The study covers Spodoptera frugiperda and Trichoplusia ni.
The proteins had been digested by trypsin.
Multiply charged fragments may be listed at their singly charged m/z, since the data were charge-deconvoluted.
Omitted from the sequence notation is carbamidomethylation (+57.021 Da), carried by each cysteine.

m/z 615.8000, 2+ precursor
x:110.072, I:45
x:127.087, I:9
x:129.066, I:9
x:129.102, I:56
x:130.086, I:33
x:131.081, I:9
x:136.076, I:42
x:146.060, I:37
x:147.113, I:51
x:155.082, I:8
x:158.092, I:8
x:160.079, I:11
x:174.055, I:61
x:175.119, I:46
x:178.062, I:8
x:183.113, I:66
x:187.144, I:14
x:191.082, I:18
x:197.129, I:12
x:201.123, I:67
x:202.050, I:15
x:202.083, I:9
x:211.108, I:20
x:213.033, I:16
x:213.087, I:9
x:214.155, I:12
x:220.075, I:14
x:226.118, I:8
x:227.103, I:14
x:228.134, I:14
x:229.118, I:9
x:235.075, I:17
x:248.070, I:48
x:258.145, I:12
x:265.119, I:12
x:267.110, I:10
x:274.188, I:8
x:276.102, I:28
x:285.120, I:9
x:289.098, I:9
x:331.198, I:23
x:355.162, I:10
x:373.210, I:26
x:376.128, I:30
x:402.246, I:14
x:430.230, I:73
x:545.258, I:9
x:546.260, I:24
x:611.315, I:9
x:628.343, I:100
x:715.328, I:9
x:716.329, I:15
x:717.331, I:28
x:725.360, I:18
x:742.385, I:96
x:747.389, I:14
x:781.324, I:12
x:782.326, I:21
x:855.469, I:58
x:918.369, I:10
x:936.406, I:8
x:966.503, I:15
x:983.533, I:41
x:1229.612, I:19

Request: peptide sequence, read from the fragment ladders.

Neutral precursor mass: 1229.585 Da, from m/z 615.8000 at charge 2+.

y series, reading in from the C-terminus, initial value water plus a proton (19.018):
y1 175.119: +156.101 = R
y2 274.188: +99.069 = V
y3 402.246: +128.058 = Q
y5 628.343: +226.097 = possibly E + P
y6 742.385: +114.042 = N
y7 855.469: +113.084 = L/I
y8 983.533: +128.064 = Q
From: last y ion; to: whole peptide (MH+); difference: 247.06 = possibly C(+57.02) + S

b series from the N-terminal end, starting value H+ (1.007):
b2 248.070: +247.063 = possibly C(+57.02) + S
b3 376.128: +128.058 = Q

The steps fix [gap 247.063]QLN[gap 226.097]QVR, where a mass stands for residues that they leave open. Mass does not tell L from I, so L stands for either.

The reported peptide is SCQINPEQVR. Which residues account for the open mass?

247.063 = SC[Carbamidomethyl] (calculated 247.063)
226.097 = PE (calculated 226.095)
Peptide mass: 1229.582 Da (calculated).

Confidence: high
Assignments: 158.092: y1-NH3, 175.119: y1, 220.075: a2, 248.070: b2, 274.188: y2, 355.162: internal PEQ, 376.128: b3, 402.246: y3, 611.315: y5-NH3, 628.343: y5, 725.360: y6-NH3, 742.385: y6, 855.469: y7, 966.503: y8-NH3, 983.533: y8